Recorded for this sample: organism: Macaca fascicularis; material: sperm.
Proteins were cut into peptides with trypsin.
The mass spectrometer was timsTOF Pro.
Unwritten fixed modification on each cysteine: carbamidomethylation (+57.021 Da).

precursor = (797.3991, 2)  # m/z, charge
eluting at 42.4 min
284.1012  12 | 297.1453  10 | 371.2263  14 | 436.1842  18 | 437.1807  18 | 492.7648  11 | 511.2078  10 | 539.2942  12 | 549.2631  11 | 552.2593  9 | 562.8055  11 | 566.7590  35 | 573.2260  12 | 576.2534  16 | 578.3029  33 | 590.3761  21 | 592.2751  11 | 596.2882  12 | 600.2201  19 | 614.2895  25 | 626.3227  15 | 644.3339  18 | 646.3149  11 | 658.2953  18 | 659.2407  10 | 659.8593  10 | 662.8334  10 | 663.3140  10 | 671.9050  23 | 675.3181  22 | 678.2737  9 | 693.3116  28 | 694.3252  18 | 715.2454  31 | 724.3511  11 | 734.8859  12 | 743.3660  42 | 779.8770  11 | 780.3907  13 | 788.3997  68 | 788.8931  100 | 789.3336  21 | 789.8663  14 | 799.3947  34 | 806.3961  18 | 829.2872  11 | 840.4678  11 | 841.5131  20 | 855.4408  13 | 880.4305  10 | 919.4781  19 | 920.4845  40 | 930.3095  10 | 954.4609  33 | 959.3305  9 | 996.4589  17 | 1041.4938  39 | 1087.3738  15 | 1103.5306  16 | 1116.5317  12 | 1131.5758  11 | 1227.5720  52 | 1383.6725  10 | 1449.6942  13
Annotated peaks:
592.2751: y5
693.3116: y6 +T
806.3961: y7 +L
919.4781: y8 +I
578.3029: y10^2 +HV
576.2534: b4
675.3181: b5 +V
788.3997: b6 +I
1131.5758: b9 +LTE
724.3511: b12^2 +MAN
658.2953: b5-NH3
492.7648: b8-H2O^2
788.8931: parent-NH3^2
Proposed sequence: QYFHVILTEMANK (confidence 0.99)
Modifications: none | Molecular formula: C73H112N18O20S | Monoisotopic mass: 1592.8021 Da | Error: -11.6 ppm | Explained intensity: 29% | Bonds covered: 8 of 12 | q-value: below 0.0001 | Measured neutral mass: 1592.784 Da